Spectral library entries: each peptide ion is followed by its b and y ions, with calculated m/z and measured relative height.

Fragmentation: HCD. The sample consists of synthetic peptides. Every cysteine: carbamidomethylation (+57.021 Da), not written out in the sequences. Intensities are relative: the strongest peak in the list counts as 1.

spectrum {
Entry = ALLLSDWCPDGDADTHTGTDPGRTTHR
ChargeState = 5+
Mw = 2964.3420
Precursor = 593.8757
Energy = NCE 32
mz	RA	ion
412.728	1.00	y(7)++
413.226	0.42	y(3)
669.635	0.35	y(19)+++
185.128	0.15	b(2)
298.213	0.13	b(3)
175.119	0.07	y(1)
599.800	0.06	y(11)++
598.942	0.06	y(17)+++
637.284	0.05	y(18)+++
824.449	0.05	y(7)
718.853	0.05	y(13)++
955.423	0.05	y(18)++
668.329	0.04	y(12)++
549.276	0.04	y(10)++
411.297	0.04	b(4)
897.909	0.04	y(17)++
776.367	0.03	y(14)++
811.885	0.03	y(15)++
613.356	0.02	b(6)
1003.949	0.02	y(19)++
479.571	0.02	y(13)+++
722.979	0.02	y(20)+++
541.593	0.02	y(15)+++
799.435	0.01	b(7)
498.329	0.01	b(5)
514.273	0.01	y(4)
579.935	0.01	y(16)+++
445.889	0.01	y(12)+++
869.399	0.01	y(16)++
517.913	0.01	y(14)+++
243.137	0.01	y(6)+++
312.178	0.01	y(2)
}

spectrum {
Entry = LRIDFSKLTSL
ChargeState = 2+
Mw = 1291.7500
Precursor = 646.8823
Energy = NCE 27
mz	RA	ion
537.819	1.00	b(9)++
860.499	0.57	b(7)
581.335	0.54	b(10)++
973.583	0.45	b(8)
590.340	0.43	y(10)++
320.182	0.32	y(3)
487.295	0.30	b(8)++
732.404	0.28	b(6)
498.303	0.27	b(4)
219.134	0.24	y(2)
645.372	0.19	b(5)
795.461	0.12	y(7)
433.266	0.08	y(4)
1074.631	0.08	b(9)
430.753	0.07	b(7)++
648.393	0.06	y(6)
1023.572	0.06	y(9)
132.102	0.05	y(1)
270.192	0.05	b(2)
561.361	0.05	y(5)
1179.673	0.03	y(10)
}

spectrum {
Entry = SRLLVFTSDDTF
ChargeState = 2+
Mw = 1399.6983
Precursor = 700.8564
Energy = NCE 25
mz	RA	ion
569.377	1.00	b(5)
1134.579	0.90	b(10)
618.317	0.81	b(11)++
716.445	0.71	b(6)
267.134	0.60	y(2)
166.086	0.54	y(1)
817.493	0.49	b(7)
1235.627	0.40	b(11)
1019.552	0.29	b(9)
832.336	0.28	y(7)
470.309	0.28	b(4)
904.525	0.21	b(8)
685.268	0.20	y(6)
567.793	0.17	b(10)++
584.220	0.13	y(5)
931.404	0.06	y(8)
244.140	0.04	b(2)
357.224	0.03	b(3)
382.161	0.03	y(3)
497.188	0.03	y(4)
409.250	0.02	b(7)++
}

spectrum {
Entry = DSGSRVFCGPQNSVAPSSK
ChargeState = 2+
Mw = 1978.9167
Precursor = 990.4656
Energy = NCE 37
mz	RA	ion
418.230	1.00	y(4)
234.145	0.43	y(2)
966.410	0.32	b(9)
321.177	0.28	y(3)
489.267	0.28	y(5)
909.388	0.20	b(8)
749.358	0.20	b(7)
1191.521	0.17	b(11)
503.221	0.14	b(5)
1491.665	0.14	b(14)
1392.596	0.14	b(13)
147.113	0.13	y(1)
1562.702	0.13	b(15)
696.802	0.10	b(13)++
602.289	0.09	b(6)
1305.564	0.05	b(12)
203.066	0.04	b(2)
1071.543	0.04	y(11)
}

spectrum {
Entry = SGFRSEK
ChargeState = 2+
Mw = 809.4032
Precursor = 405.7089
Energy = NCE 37
mz	RA	ion
147.113	1.00	y(1)
723.378	0.84	y(6)
448.230	0.59	b(4)
666.357	0.52	y(5)
664.305	0.46	b(6)
145.061	0.39	b(2)
362.193	0.38	y(6)++
535.262	0.26	b(5)
519.289	0.25	y(4)
363.187	0.20	y(3)
292.129	0.11	b(3)
276.155	0.10	y(2)
333.682	0.05	y(5)++
}

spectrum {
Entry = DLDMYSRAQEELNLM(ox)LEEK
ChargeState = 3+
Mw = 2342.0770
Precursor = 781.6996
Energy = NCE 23
mz	RA	ion
1057.990	1.00	y(17)++
934.957	0.71	y(15)++
344.145	0.49	b(3)
892.444	0.46	y(7)
229.118	0.44	b(2)
853.425	0.42	y(14)++
1000.477	0.34	y(16)++
669.785	0.32	b(11)++
665.317	0.18	y(5)
1005.529	0.18	y(8)
778.401	0.18	y(6)
475.186	0.14	b(4)
605.264	0.11	b(10)++
726.327	0.11	b(12)++
783.349	0.11	b(13)++
839.891	0.10	b(14)++
1080.478	0.10	b(9)
518.282	0.10	y(4)
638.249	0.09	b(5)
1338.563	0.09	b(11)
1263.614	0.08	y(10)
1134.571	0.08	y(9)
503.268	0.07	y(8)++
405.198	0.07	y(3)
276.155	0.07	y(2)
147.113	0.04	y(1)
913.408	0.04	b(15)++
952.419	0.03	b(8)
881.382	0.03	b(7)
632.310	0.03	y(10)++
540.743	0.03	b(9)++
446.726	0.03	y(7)++
731.858	0.02	y(12)++
}

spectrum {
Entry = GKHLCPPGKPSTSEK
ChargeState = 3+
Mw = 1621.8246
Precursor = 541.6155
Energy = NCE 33
mz	RA	ion
648.320	1.00	y(6)
719.361	0.93	y(13)++
514.275	0.78	y(10)++
186.124	0.54	b(2)
596.297	0.40	b(5)
147.113	0.36	y(1)
1027.542	0.35	y(10)
324.664	0.25	y(6)++
488.263	0.23	b(9)++
594.290	0.22	y(11)++
436.267	0.22	b(4)
650.832	0.21	y(12)++
465.748	0.18	y(9)++
847.424	0.16	b(8)
930.489	0.16	y(9)
347.179	0.16	b(6)++
}

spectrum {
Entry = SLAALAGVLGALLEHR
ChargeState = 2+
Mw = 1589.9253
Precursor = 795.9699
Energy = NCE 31
mz	RA	ion
1064.621	1.00	y(10)
795.447	0.85	y(7)
1135.658	0.85	y(11)
908.531	0.78	y(8)
343.198	0.46	b(4)
272.160	0.39	b(3)
1248.742	0.24	y(12)
1007.600	0.19	y(9)
312.178	0.18	y(2)
456.282	0.17	b(5)
201.123	0.15	b(2)
738.426	0.12	y(6)
683.409	0.12	b(8)
667.389	0.12	y(5)
554.305	0.11	y(4)
584.340	0.10	b(7)
175.119	0.09	y(1)
441.220	0.08	y(3)
527.319	0.06	b(6)
624.875	0.06	y(12)++
1319.779	0.06	y(13)
568.333	0.06	y(11)++
695.912	0.06	y(14)++
660.393	0.05	y(13)++
1390.817	0.04	y(14)
853.514	0.02	b(10)
532.814	0.01	y(10)++
454.769	0.01	y(8)++
}

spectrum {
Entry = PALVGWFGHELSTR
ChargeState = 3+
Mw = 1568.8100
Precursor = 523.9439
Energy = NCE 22
mz	RA	ion
701.367	1.00	y(12)++
595.291	0.72	y(10)++
644.825	0.60	y(11)++
736.886	0.55	y(13)++
169.097	0.37	b(2)
282.181	0.25	b(3)
381.250	0.14	b(4)
799.406	0.09	y(7)
605.325	0.09	y(5)
566.780	0.08	y(9)++
473.741	0.08	y(8)++
476.283	0.08	y(4)
547.775	0.07	b(10)++
371.696	0.06	y(6)++
483.253	0.05	b(9)++
400.206	0.05	y(7)++
946.474	0.05	y(8)
742.384	0.04	y(6)
624.350	0.03	b(6)
363.199	0.03	y(3)
438.271	0.03	b(5)
828.440	0.01	b(8)
1189.575	0.01	y(10)
175.119	0.01	y(1)
}